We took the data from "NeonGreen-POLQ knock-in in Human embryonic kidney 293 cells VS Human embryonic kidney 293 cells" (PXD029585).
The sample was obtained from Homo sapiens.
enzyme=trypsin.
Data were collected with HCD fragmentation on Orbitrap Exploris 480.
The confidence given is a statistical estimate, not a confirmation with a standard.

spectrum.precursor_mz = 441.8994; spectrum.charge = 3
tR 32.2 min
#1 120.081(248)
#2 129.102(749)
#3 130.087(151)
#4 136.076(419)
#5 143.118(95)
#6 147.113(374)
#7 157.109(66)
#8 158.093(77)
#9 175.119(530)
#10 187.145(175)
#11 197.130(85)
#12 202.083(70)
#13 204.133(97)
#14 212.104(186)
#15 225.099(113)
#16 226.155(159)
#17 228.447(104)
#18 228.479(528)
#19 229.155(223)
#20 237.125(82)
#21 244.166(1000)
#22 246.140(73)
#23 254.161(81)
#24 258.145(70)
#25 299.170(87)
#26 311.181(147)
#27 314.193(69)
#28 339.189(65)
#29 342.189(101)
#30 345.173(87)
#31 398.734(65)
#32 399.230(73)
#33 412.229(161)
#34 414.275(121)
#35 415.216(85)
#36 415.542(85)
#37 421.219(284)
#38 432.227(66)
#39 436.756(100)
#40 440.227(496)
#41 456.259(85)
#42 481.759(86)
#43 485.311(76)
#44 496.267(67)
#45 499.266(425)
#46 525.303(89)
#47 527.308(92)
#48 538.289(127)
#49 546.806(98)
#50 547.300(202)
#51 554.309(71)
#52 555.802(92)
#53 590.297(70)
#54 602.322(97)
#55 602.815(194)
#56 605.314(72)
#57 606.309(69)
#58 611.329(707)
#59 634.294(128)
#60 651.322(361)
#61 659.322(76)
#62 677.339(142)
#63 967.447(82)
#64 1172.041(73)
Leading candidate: RPGEPNMQGIPK [very high]
PTMs: none
Elemental formula: C56H94N18O17S
Mass error: -0.1 ppm
Matched intensity: 38%
Protein's organism: Homo sapiens
Observed mass: 1322.676 Da
Order not fixed by the main ion series: R1-P2, P5-N6, M7-Q8
Assignments:
m/z 147.113: y1
m/z 244.166: y2
m/z 414.275: y4
m/z 254.161: b2
m/z 311.181: b3
m/z 440.227: b4
m/z 651.322: b6
m/z 967.447: b9
m/z 129.102: y1-H2O
m/z 130.087: y1-NH3
m/z 226.155: y2-H2O
m/z 525.303: y5-NH3
m/z 212.104: b4-NH3²⁺
m/z 634.294: b6-NH3
m/z 412.229: a4
m/z 299.170: QGI internal